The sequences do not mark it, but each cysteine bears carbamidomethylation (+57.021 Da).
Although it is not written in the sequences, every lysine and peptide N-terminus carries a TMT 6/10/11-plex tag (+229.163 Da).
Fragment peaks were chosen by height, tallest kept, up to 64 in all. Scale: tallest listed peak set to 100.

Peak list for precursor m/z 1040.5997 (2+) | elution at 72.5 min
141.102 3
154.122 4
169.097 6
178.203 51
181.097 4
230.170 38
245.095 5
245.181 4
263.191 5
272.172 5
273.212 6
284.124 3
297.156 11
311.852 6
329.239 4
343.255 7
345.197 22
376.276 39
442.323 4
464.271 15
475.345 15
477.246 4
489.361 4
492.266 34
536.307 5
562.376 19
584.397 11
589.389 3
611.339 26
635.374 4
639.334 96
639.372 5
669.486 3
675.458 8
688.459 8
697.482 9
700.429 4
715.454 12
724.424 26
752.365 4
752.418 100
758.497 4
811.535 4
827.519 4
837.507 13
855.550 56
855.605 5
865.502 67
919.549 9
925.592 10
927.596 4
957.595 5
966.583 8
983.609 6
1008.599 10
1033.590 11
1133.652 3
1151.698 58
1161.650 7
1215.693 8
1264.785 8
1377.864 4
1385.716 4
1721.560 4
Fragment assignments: 376.28 is y1+, 475.35 is y2+, 562.38 is y3+, 675.46 is y4+, 919.55 is y6+, 1215.69 is y9+, 345.20 is b1+, 492.27 is b2+, 639.33 is b3+, 752.42 is b4+, 865.50 is b5+, 1033.59 is b7+, 1161.65 is b8+, 758.50 is y5-CH4SO+, 855.55 is y6-CH4SO+, 983.61 is y7-CH4SO+, 1151.70 is y9-CH4SO+, 1264.79 is y10-CH4SO+, 1377.86 is y11-CH4SO+, 464.27 is a2+, 611.34 is a3+, 724.42 is a4+, 837.51 is a5+, 1133.65 is a8+, 1008.60 is p-CH4SO++, 141.10 is internal-PA-CO, 169.10 is internal-PA, 245.10 is internal-PM(ox), 297.16 is internal-PAQ, 230.17 is tag ion
Likeliest peptide: DFFLLPAQPM(ox)ISVK
Match confidence: 99%
Modifications: oxidation on M10
Formula: C93[13C]8H160N18[15N]2O24S
Calculated mass: 2079.1844 Da
Error: +0.2 ppm
Explained intensity: 76%
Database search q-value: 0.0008
Protein: Kynurenine 3-monooxygenase (Kmo, Q91WN4)
Residues: 276-289
Species: Mus musculus
Neutral mass: 2079.185 Da
Order taken from the database: P6-A7, P9-M10

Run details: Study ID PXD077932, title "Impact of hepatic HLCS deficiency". This sample is of Mus musculus origin. Recorded for this sample: run type: fraction series; material: liver; genotype: Hlcs floxed; time: 24 h fasted; tmt mix: eGFP-injected control and iCre-injected Hlcs liver knockout; fraction: 24. Enzyme: trypsin. Spectra from Orbitrap Fusion Lumos, fragmentation method HCD.